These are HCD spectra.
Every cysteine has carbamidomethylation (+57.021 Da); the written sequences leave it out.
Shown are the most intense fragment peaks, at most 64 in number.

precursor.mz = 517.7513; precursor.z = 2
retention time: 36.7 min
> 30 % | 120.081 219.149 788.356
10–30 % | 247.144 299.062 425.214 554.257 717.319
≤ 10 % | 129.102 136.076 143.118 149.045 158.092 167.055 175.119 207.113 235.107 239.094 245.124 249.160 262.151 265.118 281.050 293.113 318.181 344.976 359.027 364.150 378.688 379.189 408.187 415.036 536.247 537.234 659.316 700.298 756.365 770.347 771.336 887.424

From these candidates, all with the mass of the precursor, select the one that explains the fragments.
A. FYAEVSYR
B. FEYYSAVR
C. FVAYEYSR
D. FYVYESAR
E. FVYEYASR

The answer is C. Tally of matched b and y ions: 3 for A, 2 for B, 9 for C, 2 for D and 5 for E.

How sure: 99%
Assignments: imm. F = 120.081, imm. Y = 136.076, y1-NH3+ = 158.092, y1+ = 175.119, AY-CO internal = 207.113, a2+ = 219.149, AY internal = 235.107, y2-NH3+ = 245.124, b2+ = 247.144, y2+ = 262.151, YE-CO internal = 265.118, YE internal = 293.113, b3+ = 318.181, AYE internal = 364.150, y3-NH3+ = 408.187, y3+ = 425.214, y4-H2O+ = 536.247, y4-NH3+ = 537.234, y4+ = 554.257, y5-NH3+ = 700.298, y5+ = 717.319, y6-H2O+ = 770.347, y6-NH3+ = 771.336, y6+ = 788.356, y7+ = 887.424